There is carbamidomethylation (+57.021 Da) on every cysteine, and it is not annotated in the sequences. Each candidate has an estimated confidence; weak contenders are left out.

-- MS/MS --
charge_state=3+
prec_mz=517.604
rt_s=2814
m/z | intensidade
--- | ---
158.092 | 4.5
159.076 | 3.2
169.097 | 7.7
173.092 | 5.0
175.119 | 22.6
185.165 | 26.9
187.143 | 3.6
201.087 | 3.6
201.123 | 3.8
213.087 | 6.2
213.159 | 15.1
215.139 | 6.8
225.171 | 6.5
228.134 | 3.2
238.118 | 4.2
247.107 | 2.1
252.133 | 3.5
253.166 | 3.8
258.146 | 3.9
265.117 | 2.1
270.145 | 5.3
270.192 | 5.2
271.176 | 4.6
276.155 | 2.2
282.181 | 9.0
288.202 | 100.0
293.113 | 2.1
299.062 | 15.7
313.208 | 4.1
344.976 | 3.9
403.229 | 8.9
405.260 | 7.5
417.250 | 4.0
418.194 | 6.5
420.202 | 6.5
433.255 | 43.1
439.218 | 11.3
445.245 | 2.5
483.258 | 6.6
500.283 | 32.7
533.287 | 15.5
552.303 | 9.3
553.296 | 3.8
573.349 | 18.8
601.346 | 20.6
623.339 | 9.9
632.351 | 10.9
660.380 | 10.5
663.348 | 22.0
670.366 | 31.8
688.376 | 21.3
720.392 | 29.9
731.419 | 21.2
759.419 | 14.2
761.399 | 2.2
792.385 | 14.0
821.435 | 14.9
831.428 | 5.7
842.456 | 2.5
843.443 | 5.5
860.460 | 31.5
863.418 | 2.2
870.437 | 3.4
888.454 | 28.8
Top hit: RIYPASAEYPDLR 75% / RLYPASAEYPDLR 25%
Mass alone cannot separate the I and L versions.
Measured neutral mass: 1549.790 Da
Labelled peaks, taking the likeliest candidate:
y1-NH3: 158.092
int. AS: 159.076
int. PA: 169.097
int. AE-CO: 173.092
y1: 175.119
int. AE: 201.087
int. PD: 213.087
b2-NH3: 253.166
int. EY-CO: 265.117
b2: 270.192
y2-NH3: 271.176
y2: 288.202
int. EY: 293.113
y3: 403.229
a3: 405.260
b3: 433.255
int. IYPA: 445.245
y4-NH3: 483.258
y4: 500.283
a5: 573.349
b5: 601.346
a6: 660.380
y5: 663.348
b6-H2O: 670.366
b6: 688.376
a7: 731.419
b7: 759.419
y6: 792.385
a8: 860.460
y7: 863.418
b8-H2O: 870.437
b8: 888.454
Probably mixed in: VLTPALYEK (2+), giving b2 213.159, y2 276.155, y3 439.218, y4 552.303, y5 623.339, y6 720.392, y7 821.435

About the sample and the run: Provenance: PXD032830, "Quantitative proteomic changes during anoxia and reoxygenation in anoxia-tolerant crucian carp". Experimental condition: organism: Carassius carassius. Enzyme: trypsin. MS instrument: Q Exactive.